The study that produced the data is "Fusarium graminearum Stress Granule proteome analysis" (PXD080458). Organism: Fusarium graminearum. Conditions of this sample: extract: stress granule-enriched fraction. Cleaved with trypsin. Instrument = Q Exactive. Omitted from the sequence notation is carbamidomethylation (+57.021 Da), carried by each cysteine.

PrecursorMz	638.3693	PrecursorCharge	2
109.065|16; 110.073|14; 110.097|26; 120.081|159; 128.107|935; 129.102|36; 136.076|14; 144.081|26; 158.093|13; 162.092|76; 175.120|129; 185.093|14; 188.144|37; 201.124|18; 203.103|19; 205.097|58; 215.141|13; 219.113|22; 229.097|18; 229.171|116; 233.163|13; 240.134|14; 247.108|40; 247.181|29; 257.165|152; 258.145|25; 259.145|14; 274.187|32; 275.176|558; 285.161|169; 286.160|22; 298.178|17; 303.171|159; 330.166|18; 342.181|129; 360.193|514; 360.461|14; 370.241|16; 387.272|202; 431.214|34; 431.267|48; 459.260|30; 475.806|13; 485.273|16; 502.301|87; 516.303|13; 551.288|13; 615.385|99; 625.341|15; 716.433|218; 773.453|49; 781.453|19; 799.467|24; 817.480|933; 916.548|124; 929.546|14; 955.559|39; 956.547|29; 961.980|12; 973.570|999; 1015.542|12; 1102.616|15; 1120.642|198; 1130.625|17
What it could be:
  (ac)-LFGVTTLDIVR: leaning
Fragment annotation:
109.065|16 [?]; 110.073|14 [?]; 110.097|26 [?]; 120.081|159 [immonium F]; 128.107|935 [a1]; 129.102|36 [?]; 136.076|14 [?]; 144.081|26 [?]; 158.093|13 [y1-NH3]; 162.092|76 [?]; 175.120|129 [y1]; 185.093|14 [int. TT-H2O]; 188.144|37 [?]; 201.124|18 [int. VT]; 203.103|19 [int. TT]; 205.097|58 [int. FG]; 215.141|13 [int. TL]; 219.113|22 [?]; 229.097|18 [?]; 229.171|116 [?]; 233.163|13 [?]; 240.134|14 [int. GVT-H2O]; 247.108|40 [?]; 247.181|29 [?]; 257.165|152 [y2-NH3]; 258.145|25 [int. GVT]; 259.145|14 [?]; 274.187|32 [y2]; 275.176|558 [a2]; 285.161|169 [b2-H2O]; 286.160|22 [?]; 298.178|17 [?]; 303.171|159 [b2]; 330.166|18 [int. TLD]; 342.181|129 [b3-H2O]; 360.193|514 [b3]; 360.461|14 [?]; 370.241|16 [y3-NH3]; 387.272|202 [y3]; 431.214|34 [int. TTLD]; 431.267|48 [a4]; 459.260|30 [b4]; 475.806|13 [?]; 485.273|16 [y4-NH3]; 502.301|87 [y4]; 516.303|13 [?]; 551.288|13 [?]; 615.385|99 [y5]; 625.341|15 [?]; 716.433|218 [y6]; 773.453|49 [?]; 781.453|19 [?]; 799.467|24 [y7-H2O]; 817.480|933 [y7]; 916.548|124 [y8]; 929.546|14 [?]; 955.559|39 [y9-H2O]; 956.547|29 [y9-NH3]; 961.980|12 [?]; 973.570|999 [y9]; 1015.542|12 [?]; 1102.616|15 [?]; 1120.642|198 [y10]; 1130.625|17 [?]